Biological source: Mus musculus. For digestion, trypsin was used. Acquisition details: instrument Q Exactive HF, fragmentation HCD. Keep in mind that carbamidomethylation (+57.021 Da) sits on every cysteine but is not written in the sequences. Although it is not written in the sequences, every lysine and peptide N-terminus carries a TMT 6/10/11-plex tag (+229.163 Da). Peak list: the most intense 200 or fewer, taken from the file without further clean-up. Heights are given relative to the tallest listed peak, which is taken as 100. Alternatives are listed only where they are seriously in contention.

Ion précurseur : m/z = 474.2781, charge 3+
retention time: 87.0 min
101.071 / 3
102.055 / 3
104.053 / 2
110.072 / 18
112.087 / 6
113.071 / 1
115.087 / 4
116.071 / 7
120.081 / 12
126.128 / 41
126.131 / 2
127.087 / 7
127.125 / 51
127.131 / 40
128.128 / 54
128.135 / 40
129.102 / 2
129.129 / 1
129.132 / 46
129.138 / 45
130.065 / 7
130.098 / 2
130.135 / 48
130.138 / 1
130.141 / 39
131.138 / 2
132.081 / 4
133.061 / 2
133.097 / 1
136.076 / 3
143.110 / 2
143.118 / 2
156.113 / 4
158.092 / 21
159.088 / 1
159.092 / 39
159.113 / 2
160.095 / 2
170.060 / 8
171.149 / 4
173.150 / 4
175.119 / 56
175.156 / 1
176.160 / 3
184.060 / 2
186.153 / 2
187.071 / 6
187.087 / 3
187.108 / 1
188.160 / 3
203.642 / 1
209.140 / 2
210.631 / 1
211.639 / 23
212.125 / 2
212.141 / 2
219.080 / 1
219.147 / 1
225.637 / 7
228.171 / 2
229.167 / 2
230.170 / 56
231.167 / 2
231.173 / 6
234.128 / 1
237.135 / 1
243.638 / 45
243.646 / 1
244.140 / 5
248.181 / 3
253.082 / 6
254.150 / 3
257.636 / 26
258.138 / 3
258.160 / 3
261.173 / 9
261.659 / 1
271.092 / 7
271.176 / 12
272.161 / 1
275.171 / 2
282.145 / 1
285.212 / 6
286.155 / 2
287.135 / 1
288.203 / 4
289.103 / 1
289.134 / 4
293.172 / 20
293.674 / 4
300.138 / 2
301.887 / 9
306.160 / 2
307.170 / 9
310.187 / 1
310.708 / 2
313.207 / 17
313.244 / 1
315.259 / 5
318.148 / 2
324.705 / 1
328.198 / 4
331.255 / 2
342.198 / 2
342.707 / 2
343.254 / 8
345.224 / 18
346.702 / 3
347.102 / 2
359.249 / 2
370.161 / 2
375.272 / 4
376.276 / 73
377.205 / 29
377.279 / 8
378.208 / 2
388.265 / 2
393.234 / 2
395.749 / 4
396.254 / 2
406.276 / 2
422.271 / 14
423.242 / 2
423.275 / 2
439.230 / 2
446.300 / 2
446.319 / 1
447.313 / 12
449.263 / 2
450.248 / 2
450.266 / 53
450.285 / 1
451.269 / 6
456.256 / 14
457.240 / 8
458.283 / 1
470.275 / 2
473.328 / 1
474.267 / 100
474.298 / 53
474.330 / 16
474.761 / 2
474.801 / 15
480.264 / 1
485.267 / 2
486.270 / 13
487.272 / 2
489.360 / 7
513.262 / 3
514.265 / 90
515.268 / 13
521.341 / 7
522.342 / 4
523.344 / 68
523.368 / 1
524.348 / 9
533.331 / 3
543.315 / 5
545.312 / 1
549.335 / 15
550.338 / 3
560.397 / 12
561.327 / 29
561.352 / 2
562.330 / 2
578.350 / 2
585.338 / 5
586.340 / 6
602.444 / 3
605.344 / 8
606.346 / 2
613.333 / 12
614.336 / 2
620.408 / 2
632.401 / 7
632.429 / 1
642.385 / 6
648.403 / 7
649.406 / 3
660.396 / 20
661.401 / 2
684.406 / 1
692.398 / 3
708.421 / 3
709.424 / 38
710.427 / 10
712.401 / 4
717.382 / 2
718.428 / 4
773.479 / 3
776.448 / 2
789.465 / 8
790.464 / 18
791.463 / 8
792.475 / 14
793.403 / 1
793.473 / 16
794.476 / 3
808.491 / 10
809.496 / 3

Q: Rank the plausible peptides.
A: M(ox)HVVWFK - confident

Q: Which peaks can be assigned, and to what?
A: 104.053 -> imm(M), 110.072 -> imm(H), 120.081 -> imm(F), 126.128 -> tag reporter, 126.131 -> tag reporter, 127.125 -> tag reporter, 127.131 -> tag reporter, 128.128 -> tag reporter, 128.135 -> tag reporter, 129.129 -> tag reporter, 129.132 -> tag reporter, 129.138 -> tag reporter, 130.135 -> tag reporter, 130.138 -> tag reporter, 130.141 -> tag reporter, 131.138 -> tag reporter, 159.092 -> imm(W), 160.095 -> imm(W) iso1, 230.170 -> tag ion, 231.173 -> tag ion iso1, 257.636 -> b2^2+, 258.138 -> b2^2+ iso1, 307.170 -> b3^2+, 346.702 -> y3-17^2+, 359.249 -> y1-17, 376.276 -> y1, 377.205 -> b1, 377.279 -> y1 iso1, 378.208 -> b1 iso1, 450.266 -> b2-64, 451.269 -> b2-64 iso1, 486.270 -> a2, 487.272 -> a2 iso1, 514.265 -> b2, 515.268 -> b2 iso1, 523.344 -> y2, 524.348 -> y2 iso1, 549.335 -> b3-64, 550.338 -> b3-64 iso1, 585.338 -> a3, 613.333 -> b3, 614.336 -> b3 iso1, 648.403 -> b4-64, 649.406 -> b4-64 iso1, 684.406 -> a4, 692.398 -> y3-17, 709.424 -> y3, 710.427 -> y3 iso1, 712.401 -> b4, 808.491 -> y4, 809.496 -> y4 iso1

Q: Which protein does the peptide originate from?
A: Titin (Ttn, A2ASS6), residues 13391 to 13397.

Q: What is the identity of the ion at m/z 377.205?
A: The identity of the m/z 377.205 peak is b1: the first residue (M), charge 1+.

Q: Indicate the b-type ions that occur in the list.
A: b1, b2, b3 and b4.

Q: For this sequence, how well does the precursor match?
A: By calculation the m/z is 474.2774, which means an error of +1.6 ppm.